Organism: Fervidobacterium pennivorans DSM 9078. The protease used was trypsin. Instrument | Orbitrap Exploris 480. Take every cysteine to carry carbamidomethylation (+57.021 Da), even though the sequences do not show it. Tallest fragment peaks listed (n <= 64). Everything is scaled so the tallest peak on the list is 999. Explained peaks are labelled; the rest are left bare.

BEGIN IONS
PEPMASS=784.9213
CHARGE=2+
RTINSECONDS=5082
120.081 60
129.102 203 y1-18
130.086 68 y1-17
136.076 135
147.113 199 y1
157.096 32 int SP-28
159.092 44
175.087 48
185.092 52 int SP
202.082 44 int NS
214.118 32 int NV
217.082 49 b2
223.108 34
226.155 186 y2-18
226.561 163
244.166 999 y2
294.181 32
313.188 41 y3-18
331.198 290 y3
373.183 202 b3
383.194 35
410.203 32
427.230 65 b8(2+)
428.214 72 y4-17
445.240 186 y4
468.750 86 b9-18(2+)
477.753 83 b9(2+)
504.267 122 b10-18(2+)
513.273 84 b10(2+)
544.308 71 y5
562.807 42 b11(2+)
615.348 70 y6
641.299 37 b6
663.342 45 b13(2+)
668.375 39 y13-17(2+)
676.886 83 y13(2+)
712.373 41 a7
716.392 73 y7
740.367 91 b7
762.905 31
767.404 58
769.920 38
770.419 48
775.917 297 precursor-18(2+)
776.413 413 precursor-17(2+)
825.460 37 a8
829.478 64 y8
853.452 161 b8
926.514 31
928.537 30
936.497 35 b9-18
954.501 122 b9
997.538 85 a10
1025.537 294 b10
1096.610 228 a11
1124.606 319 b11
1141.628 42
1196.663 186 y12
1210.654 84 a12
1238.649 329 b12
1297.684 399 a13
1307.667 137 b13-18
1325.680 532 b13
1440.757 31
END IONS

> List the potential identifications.
  SERPGNVLTAVNSPK	secure

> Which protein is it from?
Serine-pyruvate aminotransferase/archaeal aspartate aminotransferase (Ferpe_0342, H9UAE0), residues 285 to 299.

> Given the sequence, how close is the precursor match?
By calculation the m/z is 784.9232, which means an error of -2.4 ppm.